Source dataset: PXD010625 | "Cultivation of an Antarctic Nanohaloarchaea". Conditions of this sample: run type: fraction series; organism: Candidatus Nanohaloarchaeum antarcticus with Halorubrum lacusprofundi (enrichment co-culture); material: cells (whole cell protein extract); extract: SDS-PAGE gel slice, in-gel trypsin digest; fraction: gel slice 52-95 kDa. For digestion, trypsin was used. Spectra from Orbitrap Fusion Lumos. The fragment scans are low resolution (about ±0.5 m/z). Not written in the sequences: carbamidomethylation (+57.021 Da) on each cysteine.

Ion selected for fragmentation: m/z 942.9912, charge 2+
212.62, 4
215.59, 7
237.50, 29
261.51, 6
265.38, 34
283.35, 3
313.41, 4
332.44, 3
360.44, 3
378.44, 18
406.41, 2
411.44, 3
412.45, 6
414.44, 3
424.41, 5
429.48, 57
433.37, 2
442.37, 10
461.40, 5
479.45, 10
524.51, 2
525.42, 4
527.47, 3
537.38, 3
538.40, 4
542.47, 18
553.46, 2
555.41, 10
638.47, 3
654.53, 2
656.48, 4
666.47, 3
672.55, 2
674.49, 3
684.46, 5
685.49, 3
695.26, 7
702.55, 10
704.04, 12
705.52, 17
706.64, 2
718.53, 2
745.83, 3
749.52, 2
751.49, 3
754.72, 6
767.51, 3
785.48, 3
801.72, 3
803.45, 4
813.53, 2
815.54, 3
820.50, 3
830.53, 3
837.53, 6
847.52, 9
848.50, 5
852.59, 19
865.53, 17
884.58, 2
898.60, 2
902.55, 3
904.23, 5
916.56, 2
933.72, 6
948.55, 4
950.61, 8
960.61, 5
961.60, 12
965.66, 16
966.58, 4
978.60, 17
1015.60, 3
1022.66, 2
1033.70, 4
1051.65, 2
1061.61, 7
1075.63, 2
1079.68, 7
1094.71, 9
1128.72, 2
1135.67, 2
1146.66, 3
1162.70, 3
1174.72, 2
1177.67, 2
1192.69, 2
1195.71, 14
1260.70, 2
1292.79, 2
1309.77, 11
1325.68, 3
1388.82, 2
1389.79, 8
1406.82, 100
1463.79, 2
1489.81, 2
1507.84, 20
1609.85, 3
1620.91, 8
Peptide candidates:
1. TYLTPNTELFYLPANK | 0.99
Chemical formula: C89H133N19O26
Precursor mass error: +0.5 ppm
Bonds covered: 12 of 15
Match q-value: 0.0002
Precursor neutral mass: 1883.968 Da
Residues whose order the peaks leave open: T1-Y2, A14-K16
Assigned peaks: 265.38 = b2; 332.44 = y3; 360.44 = b3-H2O; 378.44 = b3; 411.44 = y4-H2O; 429.48 = y4; 461.40 = b4-H2O; 479.45 = b4; 524.51 = y5-H2O; 525.42 = y5-NH3; 542.47 = y5; 672.55 = b6-H2O; 704.04 = y12^2+; 705.52 = y6; 706.64 = y6 M+1; 852.59 = y7; 902.55 = b8-H2O; 948.55 = y8-NH3; 965.66 = y8; 966.58 = y8 M+1; 1015.60 = b9-H2O; 1033.70 = b9; 1094.71 = y9; 1162.70 = b10-H2O; 1177.67 = y10-H2O; 1195.71 = y10; 1292.79 = y11-NH3; 1309.77 = y11; 1325.68 = b11-H2O; 1388.82 = y12-H2O; 1389.79 = y12-NH3; 1406.82 = y12; 1489.81 = y13-H2O; 1507.84 = y13; 1620.91 = y14